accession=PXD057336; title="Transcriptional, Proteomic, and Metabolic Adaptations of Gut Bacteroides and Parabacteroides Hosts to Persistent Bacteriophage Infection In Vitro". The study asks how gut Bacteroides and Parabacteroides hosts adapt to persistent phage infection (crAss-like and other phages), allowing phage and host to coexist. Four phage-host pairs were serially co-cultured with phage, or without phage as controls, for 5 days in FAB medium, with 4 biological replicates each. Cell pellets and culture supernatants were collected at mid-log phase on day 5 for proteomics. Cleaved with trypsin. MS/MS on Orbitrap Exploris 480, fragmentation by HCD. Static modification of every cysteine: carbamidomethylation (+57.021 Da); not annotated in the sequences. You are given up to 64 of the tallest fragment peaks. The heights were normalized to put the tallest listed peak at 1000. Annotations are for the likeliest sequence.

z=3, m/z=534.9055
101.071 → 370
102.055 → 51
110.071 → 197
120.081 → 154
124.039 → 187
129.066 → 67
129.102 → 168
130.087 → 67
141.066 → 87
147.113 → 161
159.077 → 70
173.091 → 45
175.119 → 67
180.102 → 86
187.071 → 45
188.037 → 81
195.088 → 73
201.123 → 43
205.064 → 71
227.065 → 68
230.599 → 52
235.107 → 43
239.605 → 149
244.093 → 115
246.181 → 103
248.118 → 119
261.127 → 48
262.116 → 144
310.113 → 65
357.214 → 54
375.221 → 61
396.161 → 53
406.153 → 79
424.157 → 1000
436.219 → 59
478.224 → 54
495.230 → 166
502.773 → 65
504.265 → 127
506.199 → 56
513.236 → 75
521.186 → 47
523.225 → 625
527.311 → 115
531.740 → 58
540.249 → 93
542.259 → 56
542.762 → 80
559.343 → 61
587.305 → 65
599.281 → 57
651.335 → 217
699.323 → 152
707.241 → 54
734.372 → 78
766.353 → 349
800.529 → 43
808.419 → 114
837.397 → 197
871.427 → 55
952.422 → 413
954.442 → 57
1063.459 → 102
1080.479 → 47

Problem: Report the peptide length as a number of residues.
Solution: 14 amino acid residues.

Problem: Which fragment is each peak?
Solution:
147.113  y1 +K
246.181  y2 +V
375.221  y3 +E
504.265  y4 +E
651.335  y5 +F
766.353  y6 +D
837.397  y7 +A
952.422  y8 +D
1080.479  y9 +Q
195.088  b2 +HG
310.113  b3 +D
424.157  b4 +N
523.225  b5 +V
262.116  b5²⁺
129.102  y1-H2O
130.087  y1-NH3
357.214  y3-H2O
1063.459  y9-NH3
531.740  y9-H2O²⁺
506.199  b5-NH3
396.161  a4
495.230  a5
159.077  int(DA-CO)
187.071  int(DA)
244.093  int(QD)
521.186  int(DFEE)
101.071  immonium Q
102.055  immonium E
110.071  immonium H
120.081  immonium F

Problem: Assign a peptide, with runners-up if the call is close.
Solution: HGDNVQDADFEEVK
Chance of being right: 0.99

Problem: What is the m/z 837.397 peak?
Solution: The peak at m/z 837.397 is y7: the last 7 residues (ADFEEVK), charge 1+.

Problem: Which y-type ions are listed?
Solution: y1, y2, y3, y4, y5, y6, y7, y8 and y9.

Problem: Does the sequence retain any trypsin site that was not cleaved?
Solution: It has none.